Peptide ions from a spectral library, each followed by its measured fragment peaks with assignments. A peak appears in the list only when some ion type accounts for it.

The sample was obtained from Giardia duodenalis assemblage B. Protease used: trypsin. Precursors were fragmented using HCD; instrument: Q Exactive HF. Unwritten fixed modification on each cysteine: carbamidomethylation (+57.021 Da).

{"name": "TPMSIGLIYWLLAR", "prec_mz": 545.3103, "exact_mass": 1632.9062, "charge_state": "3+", "mz_values": [136.076, 472.323, 658.404, 159.092, 821.463, 359.241, 175.119, 246.156, 682.362, 700.367, 587.284, 569.278, 316.133, 672.374, 322.156, 813.456, 795.435, 350.151, 227.175, 300.170, 199.181, 229.128, 417.180, 171.112, 342.214, 399.168, 272.173, 185.128], "intensity_values": [999, 660, 605, 598, 442, 424, 292, 172, 155, 136, 100, 84, 81, 81, 77, 68, 66, 55, 51, 50, 46, 45, 44, 39, 38, 38, 34, 27], "ion": ["immonium Y", "y4", "y5", "immonium W", "y6", "y3", "y1", "y2", "b7-H2O", "b7", "b6", "b6-H2O", "internal PMS", "a7", "internal YW-CO", "b8", "b8-H2O", "internal YW", "internal LI", "internal WL", "internal LI-CO", "y2-NH3", "b4", "a2", "y3-NH3", "b4-H2O", "internal WL-CO", "internal LA"]}
Confidence: 99%

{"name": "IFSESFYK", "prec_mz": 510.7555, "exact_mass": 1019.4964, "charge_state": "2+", "mz_values": [86.097, 120.081, 233.165, 760.350, 310.175, 907.419, 544.276, 261.160, 129.102, 84.081, 147.113, 235.107, 286.103, 673.312, 304.113, 136.076, 457.242, 102.055, 451.180, 217.083, 130.086, 207.113, 84.045, 101.107], "intensity_values": [999, 448, 378, 303, 154, 144, 107, 70, 66, 51, 48, 48, 38, 38, 37, 37, 36, 34, 32, 32, 29, 24, 15, 14], "ion": ["immonium L/I", "immonium F", "a2", "y6", "y2", "y7", "y4", "b2", "y1-H2O", "immonium K-NH3", "y1", "internal FS", "internal SES-H2O", "y5", "internal SES", "immonium Y", "y3", "immonium E", "internal FSES", "internal SE", "y1-NH3", "internal FS-CO", "immonium E-H2O", "immonium K"]}
Confidence: 99%

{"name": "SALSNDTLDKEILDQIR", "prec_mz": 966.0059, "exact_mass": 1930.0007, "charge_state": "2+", "mz_values": [416.261, 1129.618, 830.432, 1014.594, 886.502, 957.001, 886.970, 644.374, 1242.699, 1343.755, 175.119, 757.459, 531.294, 272.160, 1458.780, 1572.811, 1659.848, 159.077, 1515.761, 1174.569, 786.912, 201.124, 588.265, 672.379, 359.194, 430.194, 689.307, 917.423, 288.204, 1287.646, 671.300, 877.965, 317.110, 729.894, 1642.809, 1400.740, 922.484, 173.129, 821.922, 802.408, 868.502, 202.082, 1156.535, 399.237, 341.182, 1440.763, 1756.900, 571.238], "intensity_values": [999, 933, 847, 816, 714, 686, 614, 557, 527, 521, 501, 492, 457, 407, 310, 302, 301, 271, 237, 211, 209, 173, 170, 167, 155, 150, 143, 140, 133, 132, 132, 126, 117, 113, 105, 78, 76, 74, 73, 73, 72, 71, 71, 69, 67, 66, 64, 62], "ion": ["y3", "y9", "y14++", "y8", "y7", "parent-H2O++", "y15++", "y5", "y10", "y11", "y1", "y6", "y4", "b3", "y12", "y13", "y14", "b2", "b14", "b11", "y13++", "internal LS", "b6", "y11++", "b4", "internal LSND", "b7", "b9", "y2", "b12", "b7-H2O", "y15-H2O++", "internal SND", "y12++", "y14-NH3", "b13", "y16++", "internal LS-CO", "y14-NH3++", "b8", "y7-H2O", "internal SN", "b11-H2O", "y3-NH3", "b4-H2O", "y12-H2O", "b16", "b6-NH3"]}
Confidence: 99%

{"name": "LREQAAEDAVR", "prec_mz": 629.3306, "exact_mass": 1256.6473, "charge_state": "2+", "mz_values": [345.224, 175.119, 913.438, 988.470, 253.165, 984.477, 620.823, 460.251, 1083.538, 731.368, 660.331, 620.332, 270.192, 859.423, 158.092, 457.221, 257.160, 286.139, 399.235, 112.087, 589.290, 842.400, 598.335, 129.114], "intensity_values": [999, 876, 802, 285, 270, 250, 227, 197, 173, 157, 125, 121, 119, 93, 90, 87, 79, 76, 75, 73, 70, 57, 49, 47], "ion": ["y3", "y1", "b8", "y9", "b2-NH3", "b9", "parent-NH3++", "y4", "b10", "y7", "y6", "parent-H2O++", "b2", "y8", "y1-NH3", "b8++", "y2-NH3", "internal DAV", "b3", "immonium R-NH3", "y5", "y8-NH3", "b5", "immonium R"]}
Confidence: 99%